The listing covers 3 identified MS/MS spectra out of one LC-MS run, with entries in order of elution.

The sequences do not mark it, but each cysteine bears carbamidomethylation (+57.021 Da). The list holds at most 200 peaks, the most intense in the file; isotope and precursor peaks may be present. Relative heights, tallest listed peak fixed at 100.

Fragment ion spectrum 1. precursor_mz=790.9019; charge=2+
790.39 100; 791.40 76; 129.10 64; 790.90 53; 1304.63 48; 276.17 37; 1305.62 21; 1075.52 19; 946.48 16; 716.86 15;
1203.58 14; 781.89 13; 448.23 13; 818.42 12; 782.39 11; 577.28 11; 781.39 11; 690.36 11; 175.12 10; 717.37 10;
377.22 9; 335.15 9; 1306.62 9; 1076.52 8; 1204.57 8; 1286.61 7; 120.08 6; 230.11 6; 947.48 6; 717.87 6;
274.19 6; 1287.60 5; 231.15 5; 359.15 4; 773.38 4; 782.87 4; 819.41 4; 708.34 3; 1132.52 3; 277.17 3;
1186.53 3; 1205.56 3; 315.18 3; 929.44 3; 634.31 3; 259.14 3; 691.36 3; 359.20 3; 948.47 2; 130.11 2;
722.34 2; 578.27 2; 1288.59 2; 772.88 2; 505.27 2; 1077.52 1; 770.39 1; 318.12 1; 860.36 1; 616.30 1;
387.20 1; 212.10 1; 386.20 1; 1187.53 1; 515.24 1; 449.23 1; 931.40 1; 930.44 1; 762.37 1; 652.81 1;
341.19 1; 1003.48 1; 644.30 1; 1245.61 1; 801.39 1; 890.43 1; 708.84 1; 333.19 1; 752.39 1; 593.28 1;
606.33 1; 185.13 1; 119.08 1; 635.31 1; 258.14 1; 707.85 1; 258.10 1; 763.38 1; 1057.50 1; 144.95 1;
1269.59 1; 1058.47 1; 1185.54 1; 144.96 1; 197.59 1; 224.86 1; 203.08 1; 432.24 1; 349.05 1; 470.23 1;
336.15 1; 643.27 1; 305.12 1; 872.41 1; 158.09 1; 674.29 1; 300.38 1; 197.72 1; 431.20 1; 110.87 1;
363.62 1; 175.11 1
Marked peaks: 175.12 -> y1 +R; 335.15 -> y2 +C; 448.23 -> y3 +L; 577.28 -> y4 +E; 690.36 -> y5 +L; 818.42 -> y6 +Q; 946.48 -> y7 +Q; 1075.52 -> y8 +E; 1203.58 -> y9 +Q; 1304.63 -> y10 +T; 652.81 -> y10++; 716.86 -> y11++ +K; 276.17 -> b2 +FK; 377.22 -> b3 +T; 505.27 -> b4 +Q; 762.37 -> b6 +EQ; 890.43 -> b7 +Q; 158.09 -> y1-NH3; 318.12 -> y2-NH3; 431.20 -> y3-NH3; 801.39 -> y6-NH3; 1057.50 -> y8-H2O; 593.28 -> y9-H2O++; 1286.61 -> y10-H2O; 644.30 -> y10-NH3++; 707.85 -> y11-H2O++; 708.34 -> y11-NH3++; 259.14 -> b2-NH3; 359.20 -> b3-H2O; 781.39 -> precursor-H2O++; 781.89 -> precursor-NH3++; 212.10 -> TQ-H2O internal; 230.11 -> TQ internal; 120.08 -> imm F; 336.15 -> y2 isotope; 449.23 -> y3 isotope; 708.84 -> y11-NH3++ isotope; 717.37 -> y11++ isotope; 717.87 -> y11++ 2nd isotope; 782.39 -> precursor-NH3++ isotope; 947.48 -> y7 isotope; 1076.52 -> y8 isotope; 1077.52 -> y8 2nd isotope; 1204.57 -> y9 isotope; 1287.60 -> y10-H2O isotope; 1305.62 -> y10 isotope; 1306.62 -> y10 2nd isotope
Hits:
1) FKTQEQQLELCR with an M+1 precursor | 99%
PTMs: only the fixed ones
Intensity explained: 49%
Protein's organism: Psylliodes chrysocephalus
Order not shown by the fragments: none

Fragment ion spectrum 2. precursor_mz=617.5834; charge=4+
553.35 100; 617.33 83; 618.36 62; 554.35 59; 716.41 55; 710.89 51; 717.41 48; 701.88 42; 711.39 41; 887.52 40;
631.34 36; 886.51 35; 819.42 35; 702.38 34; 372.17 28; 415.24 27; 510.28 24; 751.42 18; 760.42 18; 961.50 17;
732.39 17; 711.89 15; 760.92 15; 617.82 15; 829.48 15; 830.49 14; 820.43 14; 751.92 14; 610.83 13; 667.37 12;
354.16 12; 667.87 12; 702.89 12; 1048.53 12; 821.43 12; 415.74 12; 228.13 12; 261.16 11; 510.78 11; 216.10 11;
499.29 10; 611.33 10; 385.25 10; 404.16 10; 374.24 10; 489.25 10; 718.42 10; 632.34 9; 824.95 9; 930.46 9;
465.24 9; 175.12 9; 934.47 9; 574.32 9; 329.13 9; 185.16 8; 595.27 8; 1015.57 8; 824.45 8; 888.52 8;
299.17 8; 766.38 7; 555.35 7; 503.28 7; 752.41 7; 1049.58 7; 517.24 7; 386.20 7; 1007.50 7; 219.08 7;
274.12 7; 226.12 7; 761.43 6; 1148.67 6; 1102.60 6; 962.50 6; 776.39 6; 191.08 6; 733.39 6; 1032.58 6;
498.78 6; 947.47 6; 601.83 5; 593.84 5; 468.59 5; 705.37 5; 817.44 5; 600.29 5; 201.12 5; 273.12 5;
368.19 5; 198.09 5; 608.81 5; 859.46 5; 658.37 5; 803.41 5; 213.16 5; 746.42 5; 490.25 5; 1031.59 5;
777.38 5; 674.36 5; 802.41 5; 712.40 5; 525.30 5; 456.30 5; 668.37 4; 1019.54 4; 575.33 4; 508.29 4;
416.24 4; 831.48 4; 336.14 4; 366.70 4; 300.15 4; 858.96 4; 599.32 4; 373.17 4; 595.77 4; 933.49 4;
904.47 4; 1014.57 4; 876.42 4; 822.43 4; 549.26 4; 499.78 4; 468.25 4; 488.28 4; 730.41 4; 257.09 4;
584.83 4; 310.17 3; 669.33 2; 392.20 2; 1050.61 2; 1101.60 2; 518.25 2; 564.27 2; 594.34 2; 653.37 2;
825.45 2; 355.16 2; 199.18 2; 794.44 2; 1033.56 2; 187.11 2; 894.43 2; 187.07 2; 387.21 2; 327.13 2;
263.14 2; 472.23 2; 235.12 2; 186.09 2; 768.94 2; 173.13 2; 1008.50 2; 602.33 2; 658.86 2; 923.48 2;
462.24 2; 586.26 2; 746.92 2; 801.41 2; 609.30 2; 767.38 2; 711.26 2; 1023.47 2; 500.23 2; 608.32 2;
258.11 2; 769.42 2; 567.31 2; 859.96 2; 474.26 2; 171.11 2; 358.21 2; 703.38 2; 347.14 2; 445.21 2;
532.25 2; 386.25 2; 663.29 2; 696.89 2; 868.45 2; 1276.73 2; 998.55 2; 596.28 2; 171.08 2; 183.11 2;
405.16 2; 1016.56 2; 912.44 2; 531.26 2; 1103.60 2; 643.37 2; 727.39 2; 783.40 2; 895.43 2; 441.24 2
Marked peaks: 261.16 -> y2 +NK; 374.24 -> y3 +L; 503.28 -> y4 +E; 574.32 -> y5 +A; 631.34 -> y6 +G; 732.39 -> y7 +T; 366.70 -> y7++; 819.42 -> y8 +S; 947.47 -> y9 +Q; 372.17 -> b3 +FSH; 923.48 -> b8; 462.24 -> b8++; 567.31 -> b10++ +PL; 610.83 -> b11++ +S; 667.37 -> b12++ +I; 710.89 -> b13++ +S; 474.26 -> b13+++; 760.42 -> b14++ +V; 824.45 -> b15++ +Q; 801.41 -> y8-H2O; 930.46 -> y9-NH3; 465.24 -> y9-H2O++; 354.16 -> b3-H2O; 601.83 -> b11-H2O++; 658.37 -> b12-H2O++; 658.86 -> b12-NH3++; 701.88 -> b13-H2O++; 751.42 -> b14-H2O++; 858.96 -> b16-H2O++; 859.46 -> b16-NH3++; 258.11 -> GAE internal; 299.17 -> GLQ internal; 355.16 -> b3-H2O isotope; 373.17 -> b3 isotope; 575.33 -> y5 isotope; 602.33 -> b11-H2O++ isotope; 611.33 -> b11++ isotope; 632.34 -> y6 isotope; 667.87 -> b12++ isotope; 668.37 -> b12++ 2nd isotope; 702.38 -> b13-H2O++ isotope; 702.89 -> b13-H2O++ 2nd isotope; 703.38 -> b13-H2O++ 3rd isotope; 711.39 -> b13++ isotope; 711.89 -> b13++ 2nd isotope; 712.40 -> b13++ 3rd isotope; 751.92 -> b14-H2O++ isotope; 760.92 -> b14++ isotope; 761.43 -> b14++ 2nd isotope; 802.41 -> y8-H2O isotope; 820.43 -> y8 isotope; 821.43 -> y8 2nd isotope; 822.43 -> y8 3rd isotope; 824.95 -> b15++ isotope; 825.45 -> b15++ 2nd isotope; 859.96 -> b16-NH3++ isotope
Hits:
1) FSHPGLQRPLSISVQSTGAELNK with an M+1 precursor | 99%
PTMs: none
Intensity explained: 35%
Protein's organism: Psylliodes chrysocephalus
Order not shown by the fragments: F1-H3, P4-R8, P9-L10, N22-K23

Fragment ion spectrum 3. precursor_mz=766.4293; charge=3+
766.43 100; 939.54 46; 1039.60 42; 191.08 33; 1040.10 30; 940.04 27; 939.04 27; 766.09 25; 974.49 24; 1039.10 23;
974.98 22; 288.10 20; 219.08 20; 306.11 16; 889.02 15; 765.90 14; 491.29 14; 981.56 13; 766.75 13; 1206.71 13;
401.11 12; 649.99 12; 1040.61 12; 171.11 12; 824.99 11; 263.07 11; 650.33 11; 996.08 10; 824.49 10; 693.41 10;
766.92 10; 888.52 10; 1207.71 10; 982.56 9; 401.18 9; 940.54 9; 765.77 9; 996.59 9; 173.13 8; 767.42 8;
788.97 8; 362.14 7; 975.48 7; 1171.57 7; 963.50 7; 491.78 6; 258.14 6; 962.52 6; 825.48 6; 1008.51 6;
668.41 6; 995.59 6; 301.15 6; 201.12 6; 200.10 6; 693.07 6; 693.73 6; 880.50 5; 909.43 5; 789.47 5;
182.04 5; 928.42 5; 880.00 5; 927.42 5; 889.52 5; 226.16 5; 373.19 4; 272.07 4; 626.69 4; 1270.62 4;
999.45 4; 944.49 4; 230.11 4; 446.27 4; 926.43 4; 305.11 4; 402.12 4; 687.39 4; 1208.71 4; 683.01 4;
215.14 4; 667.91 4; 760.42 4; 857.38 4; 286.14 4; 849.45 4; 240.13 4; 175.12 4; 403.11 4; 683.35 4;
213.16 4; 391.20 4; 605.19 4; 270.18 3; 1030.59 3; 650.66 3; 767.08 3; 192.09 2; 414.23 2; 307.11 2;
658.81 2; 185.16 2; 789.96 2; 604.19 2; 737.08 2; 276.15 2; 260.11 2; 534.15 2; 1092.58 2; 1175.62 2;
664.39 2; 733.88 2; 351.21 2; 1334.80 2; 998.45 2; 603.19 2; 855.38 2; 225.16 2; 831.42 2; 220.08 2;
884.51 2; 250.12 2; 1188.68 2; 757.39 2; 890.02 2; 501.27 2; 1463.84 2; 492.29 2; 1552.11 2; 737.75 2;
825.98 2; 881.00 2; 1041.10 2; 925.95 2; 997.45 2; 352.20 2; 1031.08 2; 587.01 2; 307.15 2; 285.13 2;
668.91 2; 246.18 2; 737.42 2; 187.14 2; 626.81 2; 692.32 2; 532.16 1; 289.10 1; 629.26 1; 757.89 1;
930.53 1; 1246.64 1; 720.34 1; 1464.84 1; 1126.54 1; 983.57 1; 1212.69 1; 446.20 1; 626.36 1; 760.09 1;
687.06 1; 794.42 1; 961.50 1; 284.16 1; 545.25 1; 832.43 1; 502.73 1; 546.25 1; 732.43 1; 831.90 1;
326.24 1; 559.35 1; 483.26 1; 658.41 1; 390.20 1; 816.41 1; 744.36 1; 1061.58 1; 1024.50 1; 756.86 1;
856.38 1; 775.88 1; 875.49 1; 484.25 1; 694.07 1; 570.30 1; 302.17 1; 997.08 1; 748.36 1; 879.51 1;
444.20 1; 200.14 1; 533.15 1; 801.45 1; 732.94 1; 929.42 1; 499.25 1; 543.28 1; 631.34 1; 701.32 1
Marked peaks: 276.15 -> y2 +EK; 446.27 -> y4 +GL; 559.35 -> y5 +L; 658.41 -> y6 +V; 884.51 -> y8 +PE; 981.56 -> y9 +P; 491.29 -> y9++; 1206.71 -> y11 +PK; 1334.80 -> y12 +K; 667.91 -> y12++; 1463.84 -> y13 +E; 732.43 -> y13++; 788.97 -> y14++ +I; 824.49 -> y15++ +A; 888.52 -> y16++ +Q; 939.04 -> y17++ +T; 995.59 -> y18++ +I; 1039.10 -> y19++ +S; 693.07 -> y19+++; 219.08 -> b2 +SM; 306.11 -> b3 +S; 258.14 -> y2-H2O; 879.51 -> y16-H2O++; 880.00 -> y16-NH3++; 930.53 -> y17-NH3++; 1030.59 -> y19-NH3++; 288.10 -> b3-H2O; 401.18 -> b4-H2O; 701.32 -> b7-H2O; 191.08 -> a2; 760.09 -> precursor-NH3+++; 270.18 -> VLG internal; 284.16 -> SIT-H2O internal; 301.15 -> TQA internal; 302.17 -> SIT internal; 414.23 -> ITQA internal; 192.09 -> a2 isotope; 220.08 -> b2 isotope; 289.10 -> b3-H2O isotope; 491.78 -> y9++ isotope; 492.29 -> y9++ 2nd isotope; 668.41 -> y12++ isotope; 668.91 -> y12++ 2nd isotope; 760.42 -> precursor-NH3+++ isotope; 824.99 -> y15++ isotope; 880.50 -> y16-NH3++ isotope; 881.00 -> y16-NH3++ 2nd isotope; 889.02 -> y16++ isotope; 889.52 -> y16++ 2nd isotope; 890.02 -> y16++ 3rd isotope; 939.54 -> y17++ isotope; 940.04 -> y17++ 2nd isotope; 940.54 -> y17++ 3rd isotope; 982.56 -> y9 isotope; 983.57 -> y9 2nd isotope; 996.08 -> y18++ isotope; 996.59 -> y18++ 2nd isotope; 1031.08 -> y19-NH3++ isotope; 1039.60 -> y19++ isotope; 1040.10 -> y19++ 2nd isotope; 1040.61 -> y19++ 3rd isotope; 1207.71 -> y11 isotope; 1208.71 -> y11 2nd isotope; 1464.84 -> y13 isotope
Hits:
1) SMSITQAIEKPKPPEVLGLEK with an M+2 precursor | 99%
PTMs: none
Intensity explained: 48%
Protein's organism: Psylliodes chrysocephalus
Order not shown by the fragments: S1-M2, P11-K12, P14-E15, G18-L19, E20-K21

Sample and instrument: In terms of species, the sample is from Psylliodes chrysocephalus. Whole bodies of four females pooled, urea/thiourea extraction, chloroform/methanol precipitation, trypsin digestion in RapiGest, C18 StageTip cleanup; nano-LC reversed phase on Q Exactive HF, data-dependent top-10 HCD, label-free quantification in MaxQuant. Recorded for this sample: material: whole body, adult females (pool of 4). The protease used was trypsin. Note that fragmentation was by HCD.